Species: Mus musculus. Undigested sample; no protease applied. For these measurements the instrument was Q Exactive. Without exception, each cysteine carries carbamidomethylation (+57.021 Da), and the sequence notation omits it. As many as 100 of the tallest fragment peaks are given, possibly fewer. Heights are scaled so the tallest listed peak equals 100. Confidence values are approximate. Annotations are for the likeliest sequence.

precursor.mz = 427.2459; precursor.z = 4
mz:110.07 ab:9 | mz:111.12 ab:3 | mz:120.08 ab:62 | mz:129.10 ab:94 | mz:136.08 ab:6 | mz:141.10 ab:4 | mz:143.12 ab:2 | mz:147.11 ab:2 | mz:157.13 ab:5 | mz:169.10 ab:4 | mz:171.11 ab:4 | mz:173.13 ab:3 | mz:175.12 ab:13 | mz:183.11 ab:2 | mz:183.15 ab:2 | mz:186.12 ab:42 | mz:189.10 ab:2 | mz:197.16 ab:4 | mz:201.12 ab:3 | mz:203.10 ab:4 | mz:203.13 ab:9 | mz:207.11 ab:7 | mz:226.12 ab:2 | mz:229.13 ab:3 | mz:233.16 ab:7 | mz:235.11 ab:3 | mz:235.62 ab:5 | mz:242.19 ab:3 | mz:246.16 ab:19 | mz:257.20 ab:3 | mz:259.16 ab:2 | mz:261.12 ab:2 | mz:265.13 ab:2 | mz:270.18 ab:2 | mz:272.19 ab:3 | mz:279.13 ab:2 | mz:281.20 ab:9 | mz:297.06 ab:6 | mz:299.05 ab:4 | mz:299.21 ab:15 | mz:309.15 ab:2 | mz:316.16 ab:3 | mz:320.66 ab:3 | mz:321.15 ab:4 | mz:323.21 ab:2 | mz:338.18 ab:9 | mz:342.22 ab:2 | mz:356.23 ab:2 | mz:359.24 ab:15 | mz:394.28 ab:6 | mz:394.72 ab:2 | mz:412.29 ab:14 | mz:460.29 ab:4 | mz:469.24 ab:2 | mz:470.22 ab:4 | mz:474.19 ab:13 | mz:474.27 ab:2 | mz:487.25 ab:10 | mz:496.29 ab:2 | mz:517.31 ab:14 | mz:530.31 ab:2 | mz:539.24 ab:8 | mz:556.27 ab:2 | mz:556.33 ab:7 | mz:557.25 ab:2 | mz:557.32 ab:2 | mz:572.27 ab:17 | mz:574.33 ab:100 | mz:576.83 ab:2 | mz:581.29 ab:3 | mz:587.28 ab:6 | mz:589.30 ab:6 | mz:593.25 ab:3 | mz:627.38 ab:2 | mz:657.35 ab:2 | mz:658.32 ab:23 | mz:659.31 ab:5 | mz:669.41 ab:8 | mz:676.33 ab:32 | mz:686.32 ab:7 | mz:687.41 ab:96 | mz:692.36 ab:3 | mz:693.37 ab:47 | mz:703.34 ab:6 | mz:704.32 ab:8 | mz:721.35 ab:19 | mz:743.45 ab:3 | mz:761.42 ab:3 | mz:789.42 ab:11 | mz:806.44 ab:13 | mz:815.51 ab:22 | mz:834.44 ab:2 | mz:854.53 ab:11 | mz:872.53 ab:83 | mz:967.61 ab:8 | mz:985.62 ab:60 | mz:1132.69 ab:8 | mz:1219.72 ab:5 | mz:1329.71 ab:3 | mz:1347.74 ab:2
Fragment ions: [(574.33, "y6+"), (687.41, "y7+"), (129.10, "b2++"), (872.53, "y9+"), (120.08, "imm(F)"), (985.62, "y10+"), (186.12, "int GK"), (815.51, "y8+"), (721.35, "b6+"), (246.16, "y2+"), (299.21, "int LGK"), (359.24, "y3+"), (517.31, "y5+"), (412.29, "int LGKL"), (806.44, "a7+"), (175.12, "y1+"), (789.42, "y15++"), (854.53, "y9-H2O+"), (487.25, "b4+"), (967.61, "y10-H2O+"), (704.32, "b6-NH3+"), (1132.69, "y11+"), (669.41, "y7-H2O+"), (207.11, "int SF-CO"), (703.34, "b6-H2O+"), (235.62, "b4-NH3++"), (1219.72, "y12+"), (171.11, "int LG"), (460.29, "y4+"), (470.22, "b4-NH3+"), (229.13, "y2-NH3+"), (257.20, "b2+"), (1329.71, "b13-H2O+"), (235.11, "int SF"), (242.19, "int KL"), (143.12, "int LG-CO"), (1347.74, "b13+"), (556.27, "b5-H2O+"), (342.22, "y3-NH3+"), (279.13, "b5-NH3++"), (834.44, "b7+"), (469.24, "b4-H2O+"), (356.23, "int GKLG"), (557.25, "b5-NH3+")]
Proposed peptides: {"KKDDSFLGKLGGTLAR": "near certain, 99%"}
Elemental formula: C75H128N22O23; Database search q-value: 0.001; Source protein: Alpha-parvin (Parva, Q9EPC1); Species: Mus musculus; Observed mass: 1704.954 Da; Order not fixed by the main ion series: none